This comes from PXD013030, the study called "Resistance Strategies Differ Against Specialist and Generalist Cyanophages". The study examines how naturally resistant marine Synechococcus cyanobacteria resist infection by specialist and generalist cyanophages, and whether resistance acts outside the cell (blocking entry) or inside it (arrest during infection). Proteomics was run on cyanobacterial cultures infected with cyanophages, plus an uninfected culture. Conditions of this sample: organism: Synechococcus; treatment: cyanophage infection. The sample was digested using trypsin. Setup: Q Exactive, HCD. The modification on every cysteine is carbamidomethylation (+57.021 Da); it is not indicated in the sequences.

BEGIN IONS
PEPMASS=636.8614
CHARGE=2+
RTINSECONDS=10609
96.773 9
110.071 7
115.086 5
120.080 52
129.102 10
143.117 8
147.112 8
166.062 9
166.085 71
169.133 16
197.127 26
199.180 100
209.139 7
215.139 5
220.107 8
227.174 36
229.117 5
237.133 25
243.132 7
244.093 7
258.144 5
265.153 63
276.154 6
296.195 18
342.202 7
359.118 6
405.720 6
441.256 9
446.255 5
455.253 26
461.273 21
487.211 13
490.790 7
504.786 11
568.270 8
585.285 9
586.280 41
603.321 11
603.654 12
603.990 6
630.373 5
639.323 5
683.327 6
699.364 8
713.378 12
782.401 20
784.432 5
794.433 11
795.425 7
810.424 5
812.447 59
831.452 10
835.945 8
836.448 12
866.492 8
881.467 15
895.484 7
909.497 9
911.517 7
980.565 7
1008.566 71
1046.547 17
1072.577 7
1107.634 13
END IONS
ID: LIDQDKVPVVF (prob. 99%)
Elemental formula: C60H97N13O17
Calculated monoisotopic mass: 1271.7125 Da
Neutral mass: 1271.708 Da
Specificity: one end was not made by the enzyme
Residues whose order the peaks leave open: Q4-D5
Fragment matches: 199.180 a2, 1008.566 b9, 166.085 y1, 265.153 y2, 812.447 b7, 120.080 Imm-F, 227.174 b2, 455.253 b8(2+), 197.127 int. VP, 461.273 y4, 296.195 int. VPV, 1046.547 y9, 169.133 int. VP-CO, 1107.634 b10, 487.211 int. DQDK, 713.378 b6, 794.433 b7-H2O, 504.786 b9(2+), 909.497 b8, 585.285 b5, 795.425 b7-NH3, 342.202 b3, 244.093 int. DQ, 359.118 int. DQD, 229.117 int. ID